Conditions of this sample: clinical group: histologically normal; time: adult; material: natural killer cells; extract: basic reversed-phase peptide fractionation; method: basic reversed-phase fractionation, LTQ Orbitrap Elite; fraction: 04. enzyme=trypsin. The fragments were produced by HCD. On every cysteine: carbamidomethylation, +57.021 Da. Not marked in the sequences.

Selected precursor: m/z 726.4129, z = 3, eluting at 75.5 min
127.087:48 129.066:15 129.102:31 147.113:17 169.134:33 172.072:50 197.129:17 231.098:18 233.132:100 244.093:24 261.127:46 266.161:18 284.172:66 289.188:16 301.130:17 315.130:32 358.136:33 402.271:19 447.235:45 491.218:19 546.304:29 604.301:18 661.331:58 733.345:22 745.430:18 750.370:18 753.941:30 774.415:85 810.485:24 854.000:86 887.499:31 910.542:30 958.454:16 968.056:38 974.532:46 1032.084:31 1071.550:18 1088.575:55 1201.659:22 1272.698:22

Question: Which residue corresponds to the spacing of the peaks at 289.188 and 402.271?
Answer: Gap: 113.083 | Match: leucine or isoleucine (L/I) | Residue mass: 113.084

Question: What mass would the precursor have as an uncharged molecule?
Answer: The expression (m/z − 1.00728) × 3 evaluates to 2176.217 Da.

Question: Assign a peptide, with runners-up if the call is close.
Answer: [Carbamyl]-AGADLSLLDRLGNSVLHLAAK (strong)

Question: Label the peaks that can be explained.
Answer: 147.11 (y1), 289.19 (y3), 402.27 (y4), 753.94 (y14^2), 810.49 (y15^2), 854.00 (y16^2), 910.54 (y17^2), 968.06 (y18^2), 1032.08 (y20^2), 172.07 (b2), 358.14 (b4), 129.10 (y1-H2O), 745.43 (y14-NH3^2), 244.09 (int. GAD)

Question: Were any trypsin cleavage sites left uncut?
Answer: Total missed: 1 (after R10).

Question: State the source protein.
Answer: Nuclear factor NF-kappa-B p105 subunit (NFKB1, P19838), residues 604 to 624.